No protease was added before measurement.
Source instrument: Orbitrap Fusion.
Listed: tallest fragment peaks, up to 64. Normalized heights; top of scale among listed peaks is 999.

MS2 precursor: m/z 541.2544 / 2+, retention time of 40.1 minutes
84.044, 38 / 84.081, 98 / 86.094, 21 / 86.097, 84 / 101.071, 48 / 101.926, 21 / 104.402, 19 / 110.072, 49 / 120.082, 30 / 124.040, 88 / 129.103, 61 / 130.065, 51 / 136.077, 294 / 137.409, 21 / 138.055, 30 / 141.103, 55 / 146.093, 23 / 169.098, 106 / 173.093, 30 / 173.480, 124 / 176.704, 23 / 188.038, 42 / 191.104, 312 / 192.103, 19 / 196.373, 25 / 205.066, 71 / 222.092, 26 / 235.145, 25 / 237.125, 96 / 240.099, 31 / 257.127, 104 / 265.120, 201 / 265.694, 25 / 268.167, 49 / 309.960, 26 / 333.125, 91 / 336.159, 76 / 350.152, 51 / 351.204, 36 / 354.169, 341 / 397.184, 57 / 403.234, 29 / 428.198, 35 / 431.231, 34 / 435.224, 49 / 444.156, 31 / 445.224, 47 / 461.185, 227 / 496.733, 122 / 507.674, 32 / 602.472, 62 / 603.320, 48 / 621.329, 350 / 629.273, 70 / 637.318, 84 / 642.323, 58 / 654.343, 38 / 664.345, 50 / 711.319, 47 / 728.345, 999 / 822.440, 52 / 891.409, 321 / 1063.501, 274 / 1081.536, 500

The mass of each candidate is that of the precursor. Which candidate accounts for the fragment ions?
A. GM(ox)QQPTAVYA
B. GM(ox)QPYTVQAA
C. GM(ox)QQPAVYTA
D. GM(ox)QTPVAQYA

Answer: C

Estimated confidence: 99%
Fragment annotation: {"84.044": "imm(Q-NH3)", "101.071": "imm(Q)", "136.077": "imm(Y)", "141.103": "PA-CO internal", "169.098": "PA internal", "173.093": "y2-H2O", "191.104": "y2", "205.066": "b2", "237.125": "YT-CO internal", "257.127": "QQ internal", "265.120": "YT internal", "268.167": "PAV internal", "333.125": "b3", "336.159": "y3-H2O", "354.169": "y3", "397.184": "b4-CH4SO", "431.231": "PAVY internal", "435.224": "y4-H2O", "444.156": "b4-NH3", "461.185": "b4", "603.320": "y6-H2O", "621.329": "y6", "629.273": "b6", "664.345": "b7-CH4SO", "711.319": "b7-NH3", "728.345": "b7", "891.409": "b8"}